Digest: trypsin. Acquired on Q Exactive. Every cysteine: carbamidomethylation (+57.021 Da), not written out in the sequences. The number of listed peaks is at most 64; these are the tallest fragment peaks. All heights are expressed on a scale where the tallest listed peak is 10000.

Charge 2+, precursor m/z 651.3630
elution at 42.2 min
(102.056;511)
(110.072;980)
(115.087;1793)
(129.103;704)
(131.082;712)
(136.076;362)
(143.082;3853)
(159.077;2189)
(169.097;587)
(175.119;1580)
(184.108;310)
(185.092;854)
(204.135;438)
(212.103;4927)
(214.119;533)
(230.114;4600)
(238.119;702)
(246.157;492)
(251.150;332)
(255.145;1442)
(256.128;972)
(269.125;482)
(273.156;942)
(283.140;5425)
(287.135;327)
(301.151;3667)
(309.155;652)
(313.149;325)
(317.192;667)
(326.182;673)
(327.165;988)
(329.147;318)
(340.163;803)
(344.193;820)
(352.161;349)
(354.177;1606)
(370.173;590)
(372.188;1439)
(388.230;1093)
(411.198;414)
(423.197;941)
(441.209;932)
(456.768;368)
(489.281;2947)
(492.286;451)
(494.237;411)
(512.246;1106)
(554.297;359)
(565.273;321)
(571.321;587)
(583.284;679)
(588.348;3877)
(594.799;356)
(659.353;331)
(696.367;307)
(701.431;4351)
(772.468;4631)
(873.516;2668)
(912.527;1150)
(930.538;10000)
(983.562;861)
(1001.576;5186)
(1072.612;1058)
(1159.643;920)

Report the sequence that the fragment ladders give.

At charge 2+, a precursor m/z of 651.3630 gives a neutral mass of 1300.711 Da.

Beginning at water plus a proton (19.018), read the y ions from the C-terminus:
y1 175.119: +156.101 = R
y2 246.157: +71.038 = A
y3 317.192: +71.035 = A
y4 388.230: +71.038 = A
y5 489.281: +101.051 = T
y6 588.348: +99.067 = V
y7 701.431: +113.083 = L/I
y8 772.468: +71.037 = A
y9 873.516: +101.048 = T
y10 930.538: +57.022 = G
y11 1001.576: +71.038 = A
y12 1072.612: +71.036 = A
y13 1159.643: +87.031 = S
From the last y ion to the whole peptide (MH+): 142.08 = a gap consistent with A + A

b-ion series, N-terminus onward, starting at 1.007 (a proton):
b2 143.082: +142.075 = a gap consistent with A + A
b3 230.114: +87.032 = S
b4 301.151: +71.037 = A
b5 372.188: +71.037 = A

Putting the steps together: <gap 142.075>SAAGTALVTAAAR. This is not a full sequence. Any L could be I.

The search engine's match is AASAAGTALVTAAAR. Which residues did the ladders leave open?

142.075 Da is AA, whose residues add up to 142.074.
Its calculated mass is 1300.710 Da, and the precursor gives 1300.711.

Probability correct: 0.99
Identified fragments:
ion	m/z
y1 +R	175.119
y2 +A	246.157
y3 +A	317.192
y4 +A	388.230
y5 +T	489.281
y6 +V	588.348
y7 +L	701.431
y8 +A	772.468
y9 +T	873.516
y10 +G	930.538
y11 +A	1001.576
y12 +A	1072.612
y13 +S	1159.643
b2 +AA	143.082
b3 +S	230.114
b4 +A	301.151
b5 +A	372.188
y6-NH3	571.321
y10-H2O	912.527
y10-H2O²⁺	456.768
y11-H2O	983.562
y11-H2O²⁺	492.286
b3-H2O	212.103
b4-H2O	283.140
b5-H2O	354.177
b6-H2O	411.198
b7-H2O	512.246
b8-H2O	583.284
b9-H2O	696.367
a2	115.087
a4	273.156
a5	344.193
int(AS-CO)	131.082
int(AS)	159.077
int(AAA)	214.119
int(SAAG)	287.135